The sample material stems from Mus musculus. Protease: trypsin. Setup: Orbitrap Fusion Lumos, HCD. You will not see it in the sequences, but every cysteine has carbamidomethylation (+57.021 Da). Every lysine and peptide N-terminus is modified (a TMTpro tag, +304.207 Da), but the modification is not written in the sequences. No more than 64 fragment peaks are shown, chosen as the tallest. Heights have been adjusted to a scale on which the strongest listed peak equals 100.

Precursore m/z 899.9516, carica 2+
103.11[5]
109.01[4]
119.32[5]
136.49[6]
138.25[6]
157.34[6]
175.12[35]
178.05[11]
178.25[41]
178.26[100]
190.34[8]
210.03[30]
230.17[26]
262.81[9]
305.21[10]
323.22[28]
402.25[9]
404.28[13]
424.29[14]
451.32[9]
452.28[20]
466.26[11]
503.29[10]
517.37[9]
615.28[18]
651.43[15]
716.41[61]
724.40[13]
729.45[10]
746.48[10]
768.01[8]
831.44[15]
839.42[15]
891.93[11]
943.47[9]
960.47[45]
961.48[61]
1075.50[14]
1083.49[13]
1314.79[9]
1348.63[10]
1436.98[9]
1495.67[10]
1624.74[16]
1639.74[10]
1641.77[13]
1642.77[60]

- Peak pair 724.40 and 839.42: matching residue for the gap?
  The difference is 115.02, which corresponds to asparagine (N) with deamidation, residue mass 115.03.

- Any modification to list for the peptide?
  Affirmative: deamidation on N5.

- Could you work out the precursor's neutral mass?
  1797.889 Da, from (m/z − 1.00728) × 2.

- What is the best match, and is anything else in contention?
  FNSAN[+0.9840]EDNVTQVR
Match probability: 0.99

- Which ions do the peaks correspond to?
  y1+: 175.12
whole tag: 305.21
y3+: 402.25
a1+: 424.29
b1+: 452.28
y4+: 503.29
y6+: 716.41
b4+: 724.40
y7+: 831.44
b5+: 839.42
y8+: 960.47
y9+: 1075.50
b7+: 1083.49

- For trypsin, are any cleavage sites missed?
  The peptide contains none.

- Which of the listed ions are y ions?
  y1, y3, y4, y6, y7, y8 and y9.